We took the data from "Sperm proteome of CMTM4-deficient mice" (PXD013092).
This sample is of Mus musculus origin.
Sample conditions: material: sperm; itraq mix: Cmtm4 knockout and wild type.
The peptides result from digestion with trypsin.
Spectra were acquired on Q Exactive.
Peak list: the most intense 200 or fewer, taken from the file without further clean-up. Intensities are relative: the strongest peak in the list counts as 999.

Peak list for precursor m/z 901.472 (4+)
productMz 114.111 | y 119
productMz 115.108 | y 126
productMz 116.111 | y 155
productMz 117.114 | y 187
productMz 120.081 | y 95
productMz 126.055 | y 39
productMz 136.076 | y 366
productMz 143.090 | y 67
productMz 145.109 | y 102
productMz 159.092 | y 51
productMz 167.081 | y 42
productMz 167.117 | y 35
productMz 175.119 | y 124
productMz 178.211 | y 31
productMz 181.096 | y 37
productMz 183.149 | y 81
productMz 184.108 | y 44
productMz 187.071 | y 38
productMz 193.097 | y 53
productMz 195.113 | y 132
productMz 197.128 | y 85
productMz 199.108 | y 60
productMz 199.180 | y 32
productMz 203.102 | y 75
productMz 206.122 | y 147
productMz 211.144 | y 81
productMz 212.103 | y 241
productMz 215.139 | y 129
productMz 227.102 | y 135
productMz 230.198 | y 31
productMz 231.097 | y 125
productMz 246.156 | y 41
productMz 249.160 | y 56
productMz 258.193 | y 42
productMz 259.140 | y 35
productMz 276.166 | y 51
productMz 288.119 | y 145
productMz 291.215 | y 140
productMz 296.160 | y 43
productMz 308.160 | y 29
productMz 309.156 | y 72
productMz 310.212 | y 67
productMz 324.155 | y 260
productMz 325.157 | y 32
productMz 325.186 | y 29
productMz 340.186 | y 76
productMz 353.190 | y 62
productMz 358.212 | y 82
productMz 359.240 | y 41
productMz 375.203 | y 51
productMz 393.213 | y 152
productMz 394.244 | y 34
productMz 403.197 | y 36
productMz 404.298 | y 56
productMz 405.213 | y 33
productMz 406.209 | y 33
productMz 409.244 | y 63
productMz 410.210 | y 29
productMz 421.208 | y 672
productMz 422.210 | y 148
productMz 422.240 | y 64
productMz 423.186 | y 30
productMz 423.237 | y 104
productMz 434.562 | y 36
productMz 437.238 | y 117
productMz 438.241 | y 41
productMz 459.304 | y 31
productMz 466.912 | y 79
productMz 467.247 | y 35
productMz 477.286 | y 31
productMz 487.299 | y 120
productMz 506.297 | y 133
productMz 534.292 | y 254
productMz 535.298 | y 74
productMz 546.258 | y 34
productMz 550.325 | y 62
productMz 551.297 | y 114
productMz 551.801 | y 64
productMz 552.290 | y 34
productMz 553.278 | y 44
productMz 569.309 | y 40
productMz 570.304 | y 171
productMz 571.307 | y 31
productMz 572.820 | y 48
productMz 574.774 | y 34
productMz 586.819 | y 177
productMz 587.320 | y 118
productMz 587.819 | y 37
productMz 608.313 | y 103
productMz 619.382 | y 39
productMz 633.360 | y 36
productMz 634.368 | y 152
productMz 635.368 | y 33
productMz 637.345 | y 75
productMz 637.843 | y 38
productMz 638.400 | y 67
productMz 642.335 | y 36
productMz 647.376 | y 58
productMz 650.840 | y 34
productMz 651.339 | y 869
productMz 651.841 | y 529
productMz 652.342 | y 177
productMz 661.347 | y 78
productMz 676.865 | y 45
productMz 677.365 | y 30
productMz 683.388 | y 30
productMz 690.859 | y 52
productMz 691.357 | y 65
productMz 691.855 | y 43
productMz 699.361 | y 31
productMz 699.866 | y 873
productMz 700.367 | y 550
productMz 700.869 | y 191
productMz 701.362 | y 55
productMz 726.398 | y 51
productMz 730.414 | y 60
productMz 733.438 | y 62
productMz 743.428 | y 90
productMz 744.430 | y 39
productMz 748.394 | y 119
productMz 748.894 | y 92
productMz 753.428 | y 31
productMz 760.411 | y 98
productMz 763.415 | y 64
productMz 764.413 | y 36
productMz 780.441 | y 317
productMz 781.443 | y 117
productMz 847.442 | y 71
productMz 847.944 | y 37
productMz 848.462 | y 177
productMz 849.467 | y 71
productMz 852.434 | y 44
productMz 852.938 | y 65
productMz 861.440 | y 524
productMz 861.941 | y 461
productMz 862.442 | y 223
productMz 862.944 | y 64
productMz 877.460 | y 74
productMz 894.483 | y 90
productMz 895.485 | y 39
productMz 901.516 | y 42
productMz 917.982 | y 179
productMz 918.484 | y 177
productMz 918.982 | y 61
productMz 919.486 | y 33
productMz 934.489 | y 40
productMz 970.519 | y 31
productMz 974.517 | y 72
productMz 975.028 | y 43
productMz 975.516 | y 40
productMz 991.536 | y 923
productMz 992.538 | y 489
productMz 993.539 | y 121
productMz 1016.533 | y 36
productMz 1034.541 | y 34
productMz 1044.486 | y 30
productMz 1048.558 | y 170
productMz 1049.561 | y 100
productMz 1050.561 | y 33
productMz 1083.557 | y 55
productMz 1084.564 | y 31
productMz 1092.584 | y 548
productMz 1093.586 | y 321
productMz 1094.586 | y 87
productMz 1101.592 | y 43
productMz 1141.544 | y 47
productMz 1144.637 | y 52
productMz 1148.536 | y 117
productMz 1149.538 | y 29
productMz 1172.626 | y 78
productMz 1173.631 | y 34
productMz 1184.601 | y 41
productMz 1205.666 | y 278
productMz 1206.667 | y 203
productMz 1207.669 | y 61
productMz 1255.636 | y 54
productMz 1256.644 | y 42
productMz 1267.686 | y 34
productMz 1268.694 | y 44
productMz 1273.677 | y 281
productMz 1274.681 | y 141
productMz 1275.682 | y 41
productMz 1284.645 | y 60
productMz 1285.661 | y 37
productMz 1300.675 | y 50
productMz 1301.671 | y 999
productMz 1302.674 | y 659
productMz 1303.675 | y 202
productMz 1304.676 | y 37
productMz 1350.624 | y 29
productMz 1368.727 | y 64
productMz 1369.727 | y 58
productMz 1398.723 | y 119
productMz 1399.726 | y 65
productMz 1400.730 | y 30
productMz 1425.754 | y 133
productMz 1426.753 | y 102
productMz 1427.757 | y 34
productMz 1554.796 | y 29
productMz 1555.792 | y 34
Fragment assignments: 175.119 y1+ +R | 276.166 y2+ +T | 423.237 y3+ +F | 570.304 y4+ +F | 683.388 y5+ +I | 780.441 y6+ +P | 894.483 y7+ +N | 991.536 y8+ +P | 1092.584 y9+ +T | 1205.666 y10+ +I | 1368.727 y11+ +Y | 1425.754 y12+ +G | 1554.796 y13+ +E | 258.193 b1+ +[iTRAQ4plex]-I | 743.428 b5+ | 1101.592 b8+ +PFN | 551.297 b8++ | 1172.626 b9+ +A | 586.819 b9++ | 1301.671 b10+ +E | 651.339 b10++ | 1398.723 b11+ +P | 699.866 b11++ | 748.394 b12++ +P | 861.440 b14++ +PE | 917.982 b15++ +L | 974.517 b16++ +L | 259.140 y2-NH3+ | 406.209 y3-NH3+ | 552.290 y4-H2O+ | 553.278 y4-NH3+ | 763.415 y6-NH3+ | 877.460 y7-NH3+ | 726.398 b5-NH3+ | 970.519 b7-NH3+ | 1284.645 b10-NH3+ | 642.335 b10-H2O++ | 690.859 b11-H2O++ | 691.357 b11-NH3++ | 852.434 b14-H2O++ | 1016.533 b17-NH3++ | 230.198 a1+ | 1144.637 a9+ | 1273.677 a10+ | 167.117 int. PP-CO | 181.096 int. TP-H2O | 183.149 int. PI-CO | 184.108 int. PN-CO | 187.071 int. EG | 195.113 int. PP | 197.128 int. LT-H2O | 199.108 int. TP | 203.102 int. TE-CO | 211.144 int. PI | 212.103 int. PN | 215.139 int. LT | 227.102 int. EP | 231.097 int. TE | 288.119 int. TEG | 309.156 int. PNP | 324.155 int. EPP | 325.186 int. NPI | 340.186 int. PEL | 358.212 int. PIF | 421.208 int. EPPP | 422.240 int. PNPI | 437.238 int. PPEL | 534.292 int. PPPEL | 550.325 int. PPELL | 569.309 int. PNPIF | 647.376 int. PPPELL | 120.081 F immonium | 136.076 Y immonium | 145.109 whole tag | 114.111 reporter | 115.108 reporter | 116.111 reporter | 117.114 reporter | 325.157 int. EPP iso1 | 422.210 int. EPPP iso1 | 438.241 int. PPEL iso1 | 535.298 int. PPPEL iso1 | 551.801 b8++ iso1 | 571.307 y4+ iso1 | 587.320 b9++ iso1 | 587.819 b9++ iso2 | 651.841 b10++ iso1 | 652.342 b10++ iso2 | 691.855 b11-NH3++ iso1 | 700.367 b11++ iso1 | 700.869 b11++ iso2 | 744.430 b5+ iso1 | 748.894 b12++ iso1 | 764.413 y6-NH3+ iso1 | 781.443 y6+ iso1 | 852.938 b14-H2O++ iso1 | 861.941 b14++ iso1 | 862.442 b14++ iso2 | 862.944 b14++ iso3 | 895.485 y7+ iso1 | 918.484 b15++ iso1 | 918.982 b15++ iso2 | 919.486 b15++ iso3 | 992.538 y8+ iso1 | 993.539 y8+ iso2 | 1093.586 y9+ iso1 | 1094.586 y9+ iso2 | 1173.631 b9+ iso1 | 1206.667 y10+ iso1 | 1207.669 y10+ iso2 | 1274.681 a10+ iso1 | 1275.682 a10+ iso2 | 1302.674 b10+ iso1 | 1303.675 b10+ iso2 | 1304.676 b10+ iso3 | 1369.727 y11+ iso1 | 1399.726 b11+ iso1 | 1400.730 b11+ iso2 | 1426.753 y12+ iso1 | 1427.757 y12+ iso2 | 1555.792 y13+ iso1
Proposed peptide: [iTRAQ4plex]-INSQRPFNAEPPPELLTEGYITPNPIFFTR (firm, 99%)
Formula: C164[13C]3H252N41[15N]O47 | Calculated monoisotopic mass: 3601.8691 Da | Matched intensity: 80% | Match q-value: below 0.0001 | From protein: Sulfite oxidase, mitochondrial (Suox, Q8R086) | Location: 189-218 | Protein's organism: Mus musculus | Precursor neutral mass: 3601.859 Da | Order not shown by the fragments: N2-R5, P6-N8, P13-E14